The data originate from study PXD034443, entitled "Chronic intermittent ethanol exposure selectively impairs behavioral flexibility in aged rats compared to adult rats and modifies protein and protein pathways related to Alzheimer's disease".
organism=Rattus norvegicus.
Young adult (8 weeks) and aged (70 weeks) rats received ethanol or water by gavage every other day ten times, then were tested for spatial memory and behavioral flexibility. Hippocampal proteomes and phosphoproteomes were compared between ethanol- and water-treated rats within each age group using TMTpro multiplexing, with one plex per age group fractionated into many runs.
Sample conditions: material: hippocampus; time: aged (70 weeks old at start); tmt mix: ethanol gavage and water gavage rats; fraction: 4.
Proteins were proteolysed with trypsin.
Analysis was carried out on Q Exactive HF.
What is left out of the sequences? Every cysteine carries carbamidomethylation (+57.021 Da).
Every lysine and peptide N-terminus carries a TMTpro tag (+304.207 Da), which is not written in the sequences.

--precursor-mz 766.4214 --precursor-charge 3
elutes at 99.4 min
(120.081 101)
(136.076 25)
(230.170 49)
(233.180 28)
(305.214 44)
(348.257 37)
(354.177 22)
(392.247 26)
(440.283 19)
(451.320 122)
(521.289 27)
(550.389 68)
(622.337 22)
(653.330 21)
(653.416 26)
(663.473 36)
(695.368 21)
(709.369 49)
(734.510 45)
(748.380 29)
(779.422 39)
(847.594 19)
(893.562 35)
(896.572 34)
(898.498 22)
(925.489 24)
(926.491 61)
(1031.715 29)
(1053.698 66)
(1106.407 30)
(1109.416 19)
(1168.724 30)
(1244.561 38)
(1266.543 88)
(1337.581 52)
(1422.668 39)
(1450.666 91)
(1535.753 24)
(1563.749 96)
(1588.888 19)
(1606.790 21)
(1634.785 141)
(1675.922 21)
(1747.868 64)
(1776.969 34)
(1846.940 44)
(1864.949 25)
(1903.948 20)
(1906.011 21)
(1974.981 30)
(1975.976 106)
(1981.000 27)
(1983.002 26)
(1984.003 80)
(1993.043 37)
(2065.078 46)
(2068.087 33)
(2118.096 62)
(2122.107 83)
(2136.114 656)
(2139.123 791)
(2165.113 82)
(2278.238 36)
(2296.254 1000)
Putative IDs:
1) SETSGSFEDALLAIVK + a sodium ion in place of a proton (+21.982 Da) (site open) | highly likely, 90%
Protein match: Annexin A4 (Anxa4, P55260)
Protein positions: 226-241
Species: Rattus norvegicus
Measured neutral mass: 2296.242 Da
Assignments: 120.081 = immonium F, 305.214 = intact tag, 392.247 = b(1)+, 451.320 = y(1)+, 521.289 = b(2)+, 550.389 = y(2)+, 622.337 = b(3)+, 663.473 = y(3)+, 709.369 = b(4)+, 734.510 = y(4)+, 748.380 = b(5)-H2O+, 847.594 = y(5)+, 1031.715 = y(7)+, 1168.724 = y(8)+, 1266.543 = b(9)+, 1337.581 = b(10)+, 1422.668 = a(11)+, 1450.666 = b(11)+, 1535.753 = a(12)+, 1563.749 = b(12)+, 1588.888 = y(12)+, 1606.790 = a(13)+, 1634.785 = b(13)+, 1675.922 = y(13)+, 1747.868 = b(14)+, 1776.969 = y(14)+, 1846.940 = b(15)+, 1906.011 = y(15)+